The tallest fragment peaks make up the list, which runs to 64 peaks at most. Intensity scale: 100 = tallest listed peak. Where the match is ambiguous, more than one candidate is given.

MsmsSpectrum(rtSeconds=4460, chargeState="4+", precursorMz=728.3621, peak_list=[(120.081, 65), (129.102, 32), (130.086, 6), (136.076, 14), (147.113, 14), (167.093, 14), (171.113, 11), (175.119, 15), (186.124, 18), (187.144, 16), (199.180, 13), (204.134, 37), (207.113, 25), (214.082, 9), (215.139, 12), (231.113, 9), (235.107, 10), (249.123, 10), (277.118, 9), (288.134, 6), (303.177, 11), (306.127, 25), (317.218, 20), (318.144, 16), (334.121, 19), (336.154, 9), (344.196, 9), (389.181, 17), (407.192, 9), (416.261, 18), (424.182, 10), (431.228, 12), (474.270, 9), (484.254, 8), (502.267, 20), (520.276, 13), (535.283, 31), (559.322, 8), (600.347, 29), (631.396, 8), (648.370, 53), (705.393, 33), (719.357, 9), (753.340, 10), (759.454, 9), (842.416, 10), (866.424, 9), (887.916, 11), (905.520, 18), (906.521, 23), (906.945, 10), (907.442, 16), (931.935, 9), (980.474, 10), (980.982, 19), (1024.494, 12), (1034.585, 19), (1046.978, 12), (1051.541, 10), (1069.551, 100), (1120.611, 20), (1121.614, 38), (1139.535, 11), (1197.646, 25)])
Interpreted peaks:
y1 +K: 147.113
y2 +G: 204.134
y3 +L: 317.218
y10: 1069.551
y10^2: 535.283
y15^2: 887.916
y19^2: 1046.978
b3 +K(+57.02)AS: 344.196
b6 +FTL: 705.393
y1-H2O: 129.102
y1-NH3: 130.086
y2-H2O: 186.124
y10-H2O: 1051.541
b2-H2O^2: 120.081
int(SFT-H2O): 318.144
int(SFT): 336.154
int(ASFT): 407.192
int(PPND): 424.182
immonium Y: 136.076
Assignment: K(+57.02)ASFTLIGSSSFEEYHPPNDESLLGK (0.25); else (+57.02)-KASFTLIGSSSFEEYHPPNDESLLGK (0.05)
Precursor neutral mass: 2909.419 Da

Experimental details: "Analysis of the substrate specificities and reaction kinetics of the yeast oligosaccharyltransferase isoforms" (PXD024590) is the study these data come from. The sample was sourced from Saccharomyces cerevisiae. Sample conditions: strain: BY4742 derivative; material: purified oligosaccharyltransferase complex; genotype: OST3 complex only (ost6 deletion, OST3 overexpression, OST4-1D4 tag); extract: tryptic peptides, EndoH deglycosylated. Digest: trypsin. Fragmentation by HCD; spectra measured on Q Exactive.